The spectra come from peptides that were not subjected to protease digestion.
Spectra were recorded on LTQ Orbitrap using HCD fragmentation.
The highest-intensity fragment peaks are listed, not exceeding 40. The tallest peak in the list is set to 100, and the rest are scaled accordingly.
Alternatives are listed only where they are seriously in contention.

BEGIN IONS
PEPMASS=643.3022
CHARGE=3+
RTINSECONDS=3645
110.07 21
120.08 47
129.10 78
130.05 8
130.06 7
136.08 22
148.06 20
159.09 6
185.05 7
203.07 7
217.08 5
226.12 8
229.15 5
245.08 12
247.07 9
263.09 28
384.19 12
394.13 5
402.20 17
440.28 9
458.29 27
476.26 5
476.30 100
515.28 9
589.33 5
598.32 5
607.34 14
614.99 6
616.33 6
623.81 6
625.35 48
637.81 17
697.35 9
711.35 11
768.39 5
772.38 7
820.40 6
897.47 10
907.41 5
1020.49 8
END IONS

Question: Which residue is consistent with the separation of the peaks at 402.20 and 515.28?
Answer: It works out to 113.08, which fits leucine or isoleucine (L/I) (residue mass 113.08).

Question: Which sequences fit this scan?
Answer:
  SDKALTFMKDHFLMDE | near certain

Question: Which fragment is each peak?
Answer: 110.07 is immonium H, 120.08 is immonium F, 130.05 is y1-H2O, 148.06 is y1, 185.05 is b2-H2O, 203.07 is b2, 245.08 is y2-H2O, 263.09 is y2, 384.19 is b4-H2O, 394.13 is y3, 402.20 is b4, 515.28 is b5, 598.32 is b6-H2O, 616.33 is b6, 637.81 is b11++, 711.35 is b12++

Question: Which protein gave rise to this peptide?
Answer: Semaphorin-4A (SEMA4A, Q9H3S1), residues 385 to 400.

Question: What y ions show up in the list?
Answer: y1, y2 and y3.

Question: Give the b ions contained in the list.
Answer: b2, b4, b5, b6, b11 and b12.